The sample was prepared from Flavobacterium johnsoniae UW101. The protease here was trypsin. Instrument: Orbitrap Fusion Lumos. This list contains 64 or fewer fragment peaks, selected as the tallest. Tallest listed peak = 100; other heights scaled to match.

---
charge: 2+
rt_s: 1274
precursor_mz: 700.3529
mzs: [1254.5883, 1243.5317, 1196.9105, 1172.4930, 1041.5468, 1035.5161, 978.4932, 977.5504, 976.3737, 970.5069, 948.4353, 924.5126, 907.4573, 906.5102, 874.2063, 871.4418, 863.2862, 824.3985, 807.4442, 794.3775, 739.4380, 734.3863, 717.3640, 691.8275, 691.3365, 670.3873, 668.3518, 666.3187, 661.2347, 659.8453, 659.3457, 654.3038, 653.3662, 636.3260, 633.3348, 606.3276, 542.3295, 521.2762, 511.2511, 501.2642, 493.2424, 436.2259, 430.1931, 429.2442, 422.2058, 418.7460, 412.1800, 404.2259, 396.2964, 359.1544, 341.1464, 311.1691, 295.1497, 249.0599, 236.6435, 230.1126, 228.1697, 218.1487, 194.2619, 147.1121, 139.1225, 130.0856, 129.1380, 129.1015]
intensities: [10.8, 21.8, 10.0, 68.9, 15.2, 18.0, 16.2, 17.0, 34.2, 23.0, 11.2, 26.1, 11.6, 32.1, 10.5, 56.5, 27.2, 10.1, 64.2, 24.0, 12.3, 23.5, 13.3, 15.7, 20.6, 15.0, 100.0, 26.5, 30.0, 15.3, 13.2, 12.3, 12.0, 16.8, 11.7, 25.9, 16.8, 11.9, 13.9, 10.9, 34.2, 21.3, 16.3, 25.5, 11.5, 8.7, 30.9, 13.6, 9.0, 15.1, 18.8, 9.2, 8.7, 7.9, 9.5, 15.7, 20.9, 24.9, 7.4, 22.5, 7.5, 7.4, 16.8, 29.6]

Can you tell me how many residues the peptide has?
Length: 14 residues.

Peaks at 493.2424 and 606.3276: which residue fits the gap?
The spacing comes out at 113.0852. That corresponds to leucine or isoleucine (L/I), residue mass 113.0841.

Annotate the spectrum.
147.1121 = y(1) +K | 218.1487 = y(2) +A | 422.2058 = y(4) +GM[+15.9949] | 493.2424 = y(5) +A | 606.3276 = y(6) +I | 734.3863 = y(7) +Q | 871.4418 = y(8) +H | 436.2259 = y(8)++ | 970.5069 = y(9) +V | 1041.5468 = y(10) +A | 521.2762 = y(10)++ | 636.3260 = y(12)++ +TE | 230.1126 = b(3) +AGT | 359.1544 = b(4) +E | 430.1931 = b(5) +A | 666.3187 = b(7) +VH | 794.3775 = b(8) +Q | 907.4573 = b(9) +I | 978.4932 = b(10) +A | 1035.5161 = b(11) +G | 129.1015 = y(1)-H2O | 130.0856 = y(1)-NH3 | 429.2442 = y(5)-CH4SO | 542.3295 = y(6)-CH4SO | 670.3873 = y(7)-CH4SO | 717.3640 = y(7)-NH3 | 807.4442 = y(8)-CH4SO | 404.2259 = y(8)-CH4SO++ | 906.5102 = y(9)-CH4SO | 977.5504 = y(10)-CH4SO | 341.1464 = b(4)-H2O | 412.1800 = b(5)-H2O | 511.2511 = b(6)-H2O | 668.3518 = p-CH4SO++

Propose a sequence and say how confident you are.
AGTEAVHQIAGM[+15.9949]AK
Est. probability: 0.99

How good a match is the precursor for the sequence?
From the calculated m/z, 700.3536, an error of -0.9 ppm follows.

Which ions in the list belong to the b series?
b3, b4, b5, b7, b8, b9, b10 and b11.

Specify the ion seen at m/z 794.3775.
Peak at m/z 794.3775, assigned b(8): the first 8 residues (AGTEAVHQ), charge 1+.